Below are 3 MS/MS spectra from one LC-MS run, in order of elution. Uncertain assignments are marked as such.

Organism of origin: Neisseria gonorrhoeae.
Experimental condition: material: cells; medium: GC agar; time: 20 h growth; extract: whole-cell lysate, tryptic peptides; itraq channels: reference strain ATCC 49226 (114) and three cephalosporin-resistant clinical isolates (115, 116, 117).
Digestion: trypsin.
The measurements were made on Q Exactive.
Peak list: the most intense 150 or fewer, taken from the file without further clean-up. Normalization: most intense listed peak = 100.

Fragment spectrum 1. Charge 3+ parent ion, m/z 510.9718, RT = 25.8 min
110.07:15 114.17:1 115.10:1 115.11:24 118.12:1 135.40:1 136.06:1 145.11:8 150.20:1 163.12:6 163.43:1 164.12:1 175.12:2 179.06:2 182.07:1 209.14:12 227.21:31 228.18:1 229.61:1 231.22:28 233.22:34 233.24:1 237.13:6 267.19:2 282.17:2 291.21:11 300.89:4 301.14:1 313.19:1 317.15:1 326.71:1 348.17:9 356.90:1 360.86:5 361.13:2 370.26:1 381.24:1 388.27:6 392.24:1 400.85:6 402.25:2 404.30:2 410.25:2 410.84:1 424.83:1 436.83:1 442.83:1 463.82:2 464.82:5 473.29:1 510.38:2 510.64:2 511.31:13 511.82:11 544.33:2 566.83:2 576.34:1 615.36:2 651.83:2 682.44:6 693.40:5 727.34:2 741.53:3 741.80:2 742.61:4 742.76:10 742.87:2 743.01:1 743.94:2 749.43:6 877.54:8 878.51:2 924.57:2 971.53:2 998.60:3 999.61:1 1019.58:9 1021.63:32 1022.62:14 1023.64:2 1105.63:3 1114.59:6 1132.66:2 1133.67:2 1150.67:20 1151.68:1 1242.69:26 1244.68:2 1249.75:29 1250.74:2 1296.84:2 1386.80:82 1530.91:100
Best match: (itraq4)-HVEPLEK(itraq4)PK(itraq4) and a sodium ion in place of a proton (+21.982 Da), position not fixed by the fragments
Estimated probability: 90%
Fragment annotation: 1021.63 y6, 1249.75 y8, 115.11 reporter ion, 1150.67 y7, 110.07 imm. H, 291.21 y1, 145.11 whole tag, 388.27 y2, 1132.66 y7-H2O, 282.17 b1, 924.57 y5, 566.83 y7-H2O^2+, 370.26 y2-H2O, 381.24 b2, 1151.68 y7 13C

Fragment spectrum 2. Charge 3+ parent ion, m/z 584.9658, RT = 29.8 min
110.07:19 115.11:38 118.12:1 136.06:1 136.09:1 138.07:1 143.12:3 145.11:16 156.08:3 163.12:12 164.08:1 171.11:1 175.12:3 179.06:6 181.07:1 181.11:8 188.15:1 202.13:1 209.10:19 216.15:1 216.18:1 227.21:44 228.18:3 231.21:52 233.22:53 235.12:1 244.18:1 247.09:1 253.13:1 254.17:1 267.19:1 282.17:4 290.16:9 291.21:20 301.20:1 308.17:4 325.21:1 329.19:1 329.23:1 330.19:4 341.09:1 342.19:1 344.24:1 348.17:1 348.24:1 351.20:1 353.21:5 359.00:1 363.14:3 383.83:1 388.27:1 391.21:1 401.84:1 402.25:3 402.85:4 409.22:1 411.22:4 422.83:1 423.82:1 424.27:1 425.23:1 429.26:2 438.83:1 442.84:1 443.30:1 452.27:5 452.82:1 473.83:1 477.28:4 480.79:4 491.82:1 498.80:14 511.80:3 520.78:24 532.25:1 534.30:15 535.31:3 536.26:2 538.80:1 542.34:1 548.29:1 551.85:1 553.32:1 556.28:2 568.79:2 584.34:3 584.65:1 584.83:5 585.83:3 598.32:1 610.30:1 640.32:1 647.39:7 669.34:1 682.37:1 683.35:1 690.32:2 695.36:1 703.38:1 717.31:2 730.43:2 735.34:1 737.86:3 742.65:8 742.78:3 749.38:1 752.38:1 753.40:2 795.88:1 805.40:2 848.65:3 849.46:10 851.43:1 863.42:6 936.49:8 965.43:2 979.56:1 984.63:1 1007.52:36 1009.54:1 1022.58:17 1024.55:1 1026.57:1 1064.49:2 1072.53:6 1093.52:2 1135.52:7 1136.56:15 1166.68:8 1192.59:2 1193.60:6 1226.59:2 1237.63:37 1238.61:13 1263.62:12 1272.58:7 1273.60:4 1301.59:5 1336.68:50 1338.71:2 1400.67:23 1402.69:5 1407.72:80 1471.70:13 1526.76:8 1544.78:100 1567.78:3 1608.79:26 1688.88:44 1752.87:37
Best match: unidentified

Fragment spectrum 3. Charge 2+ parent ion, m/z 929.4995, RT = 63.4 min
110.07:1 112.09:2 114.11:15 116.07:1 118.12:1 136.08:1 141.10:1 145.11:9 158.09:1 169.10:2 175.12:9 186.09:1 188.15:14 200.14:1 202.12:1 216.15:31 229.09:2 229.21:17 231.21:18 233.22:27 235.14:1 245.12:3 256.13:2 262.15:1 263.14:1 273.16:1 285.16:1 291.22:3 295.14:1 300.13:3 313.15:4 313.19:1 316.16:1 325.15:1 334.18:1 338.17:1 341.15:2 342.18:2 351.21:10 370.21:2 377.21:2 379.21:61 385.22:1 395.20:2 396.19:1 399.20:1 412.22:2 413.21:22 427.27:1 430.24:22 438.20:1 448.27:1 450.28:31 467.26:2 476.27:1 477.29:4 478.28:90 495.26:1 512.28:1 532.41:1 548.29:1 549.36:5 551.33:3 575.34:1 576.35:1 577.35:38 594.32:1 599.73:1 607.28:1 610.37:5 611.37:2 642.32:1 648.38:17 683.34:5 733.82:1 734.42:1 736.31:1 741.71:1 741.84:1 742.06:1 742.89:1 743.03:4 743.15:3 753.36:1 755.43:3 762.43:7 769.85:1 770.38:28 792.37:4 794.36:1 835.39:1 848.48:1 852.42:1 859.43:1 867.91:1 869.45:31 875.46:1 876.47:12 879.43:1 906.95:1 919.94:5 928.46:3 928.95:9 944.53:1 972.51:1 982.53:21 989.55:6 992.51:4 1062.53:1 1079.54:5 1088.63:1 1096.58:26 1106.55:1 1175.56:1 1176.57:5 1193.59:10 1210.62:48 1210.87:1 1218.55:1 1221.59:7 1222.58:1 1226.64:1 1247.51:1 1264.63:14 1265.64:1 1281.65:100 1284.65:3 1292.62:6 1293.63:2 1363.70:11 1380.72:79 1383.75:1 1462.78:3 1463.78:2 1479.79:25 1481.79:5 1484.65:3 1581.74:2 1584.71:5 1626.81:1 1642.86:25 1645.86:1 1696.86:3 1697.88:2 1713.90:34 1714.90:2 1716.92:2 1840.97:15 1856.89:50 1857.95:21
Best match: unidentified